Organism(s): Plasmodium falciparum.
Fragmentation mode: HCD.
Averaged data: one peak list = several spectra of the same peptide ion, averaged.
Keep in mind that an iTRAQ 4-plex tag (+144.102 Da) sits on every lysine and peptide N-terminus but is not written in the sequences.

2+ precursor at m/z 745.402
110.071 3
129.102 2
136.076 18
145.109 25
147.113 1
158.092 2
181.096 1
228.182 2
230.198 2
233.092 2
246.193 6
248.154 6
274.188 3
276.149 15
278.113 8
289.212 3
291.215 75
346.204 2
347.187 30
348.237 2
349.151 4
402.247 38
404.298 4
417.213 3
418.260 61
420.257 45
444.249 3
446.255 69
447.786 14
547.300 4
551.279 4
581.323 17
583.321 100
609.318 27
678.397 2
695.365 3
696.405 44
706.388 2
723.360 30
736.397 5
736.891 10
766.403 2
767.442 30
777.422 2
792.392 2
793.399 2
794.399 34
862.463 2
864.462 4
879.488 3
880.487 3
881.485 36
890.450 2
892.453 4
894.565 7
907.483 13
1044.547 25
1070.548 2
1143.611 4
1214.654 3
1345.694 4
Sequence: MAVYNALYEK
Match confidence: 0.99
Modified residues: only the fixed ones
Elemental formula: C63[13C]6H108N14[15N]2O18S
Monoisotopic mass: 1488.7890 Da
Intensity explained: 90%
Residues the ladder does not order: none
Fragment matches: {"136.076": "imm Y", "145.109": "whole tag", "248.154": "a1", "274.188": "y1-NH3", "276.149": "b1", "278.113": "internal YN", "291.215": "y1", "347.187": "b2", "349.151": "internal YNA", "402.247": "y2-H2O", "418.260": "a3", "420.257": "y2", "446.255": "b3", "581.323": "a4", "583.321": "y3", "609.318": "b4", "678.397": "y4-H2O", "695.365": "a5", "696.405": "y4", "723.360": "b5", "736.397": "precursor-H2O^2", "736.891": "precursor-NH3^2", "766.403": "a6", "767.442": "y5", "794.399": "b6", "864.462": "y6-NH3", "879.488": "a7", "880.487": "a7+i", "881.485": "y6", "890.450": "b7-NH3", "907.483": "b7", "1044.547": "y7", "1070.548": "b8", "1143.611": "y8", "1214.654": "y9"}